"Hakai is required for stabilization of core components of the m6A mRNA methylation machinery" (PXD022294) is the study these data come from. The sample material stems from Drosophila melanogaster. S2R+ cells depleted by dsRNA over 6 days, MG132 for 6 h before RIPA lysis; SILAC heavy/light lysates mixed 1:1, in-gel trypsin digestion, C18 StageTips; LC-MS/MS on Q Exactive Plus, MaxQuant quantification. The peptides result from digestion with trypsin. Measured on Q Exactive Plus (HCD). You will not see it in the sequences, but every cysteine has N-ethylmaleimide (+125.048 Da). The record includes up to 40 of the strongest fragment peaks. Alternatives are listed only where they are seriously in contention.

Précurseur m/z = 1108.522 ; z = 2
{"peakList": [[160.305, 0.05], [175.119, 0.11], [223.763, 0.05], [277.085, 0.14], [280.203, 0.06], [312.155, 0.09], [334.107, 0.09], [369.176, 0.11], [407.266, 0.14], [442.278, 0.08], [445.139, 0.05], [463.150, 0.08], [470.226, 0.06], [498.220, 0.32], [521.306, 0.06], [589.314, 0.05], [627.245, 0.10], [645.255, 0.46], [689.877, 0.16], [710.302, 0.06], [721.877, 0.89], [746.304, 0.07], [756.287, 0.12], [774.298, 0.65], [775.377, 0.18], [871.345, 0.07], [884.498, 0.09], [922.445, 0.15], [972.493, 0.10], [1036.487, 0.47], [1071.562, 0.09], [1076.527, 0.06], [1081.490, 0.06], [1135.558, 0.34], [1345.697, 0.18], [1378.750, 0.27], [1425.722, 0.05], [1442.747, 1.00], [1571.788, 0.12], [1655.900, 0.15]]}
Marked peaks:
y1 175.119
internal EM(+15.99) 277.085
internal GEM(+15.99) 334.107
internal PPIV 407.266
y4 442.278
internal PPIVN 521.306
y5 589.314
b6-H2O 627.245
b6 645.255
y13-CH4SO²⁺ 689.877
y13²⁺ 721.877
a7 746.304
b7-H2O 756.287
b7 774.298
y7 775.377
b8 871.345
y8 922.445
y9-CH4SO 972.493
y9 1036.487
y10-CH4SO 1071.562
prec-CH4SO²⁺ 1076.527
b10 1081.490
y10 1135.558
y12 1345.697
y13-CH4SO 1378.750
y13-NH3 1425.722
y13 1442.747
y14 1571.788
Likeliest peptide: (+42.01)-VGEGEMEPPIVNFGEM(+15.99)GPIR 0.70
Neutral mass: 2215.029 Da